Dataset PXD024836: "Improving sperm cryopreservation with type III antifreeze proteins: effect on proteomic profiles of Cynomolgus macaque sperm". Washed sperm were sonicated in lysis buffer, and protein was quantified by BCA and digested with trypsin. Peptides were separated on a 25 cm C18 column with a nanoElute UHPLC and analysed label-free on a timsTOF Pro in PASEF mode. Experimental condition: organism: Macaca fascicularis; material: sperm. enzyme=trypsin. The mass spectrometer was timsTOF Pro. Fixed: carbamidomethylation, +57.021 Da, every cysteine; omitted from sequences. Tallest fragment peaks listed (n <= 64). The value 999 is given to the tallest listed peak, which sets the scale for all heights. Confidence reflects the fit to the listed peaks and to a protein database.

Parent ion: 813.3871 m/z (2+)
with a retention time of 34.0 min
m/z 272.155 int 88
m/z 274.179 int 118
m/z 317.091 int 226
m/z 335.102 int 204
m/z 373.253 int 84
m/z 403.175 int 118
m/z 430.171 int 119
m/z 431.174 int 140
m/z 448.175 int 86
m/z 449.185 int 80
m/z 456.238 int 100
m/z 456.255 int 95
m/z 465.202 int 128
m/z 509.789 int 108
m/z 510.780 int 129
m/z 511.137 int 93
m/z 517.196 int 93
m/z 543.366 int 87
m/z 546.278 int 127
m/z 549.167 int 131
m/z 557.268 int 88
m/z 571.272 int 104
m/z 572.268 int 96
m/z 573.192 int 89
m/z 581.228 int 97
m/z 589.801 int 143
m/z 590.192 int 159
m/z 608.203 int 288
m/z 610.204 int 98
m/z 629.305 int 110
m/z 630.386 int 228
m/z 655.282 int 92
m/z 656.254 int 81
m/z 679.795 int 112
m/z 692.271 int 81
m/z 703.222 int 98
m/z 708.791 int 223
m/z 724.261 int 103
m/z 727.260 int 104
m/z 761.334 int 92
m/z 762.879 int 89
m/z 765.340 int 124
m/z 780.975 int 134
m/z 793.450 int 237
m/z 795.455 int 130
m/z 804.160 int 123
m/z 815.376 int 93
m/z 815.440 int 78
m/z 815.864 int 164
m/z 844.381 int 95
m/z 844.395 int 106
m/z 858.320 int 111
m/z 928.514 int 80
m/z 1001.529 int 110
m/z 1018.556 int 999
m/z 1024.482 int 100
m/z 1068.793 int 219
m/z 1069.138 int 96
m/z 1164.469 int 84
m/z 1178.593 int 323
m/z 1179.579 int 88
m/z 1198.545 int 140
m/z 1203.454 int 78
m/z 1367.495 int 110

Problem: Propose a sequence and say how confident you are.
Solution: SCSLCPQYSVAVVR [very strong, 99%]

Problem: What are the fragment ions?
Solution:
y3 373.253
y5 543.366
y6 630.386
y7 793.450
y9 1018.556
y9^2 509.789
y10 1178.593
y10^2 589.801
b3 335.102
y9-NH3 1001.529
b3-H2O 317.091
b4-H2O 430.171
b10-H2O 1164.469

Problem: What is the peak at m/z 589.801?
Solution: m/z 589.801 is due to y10^2, that is, the last 10 residues (CPQYSVAVVR), charge 2+.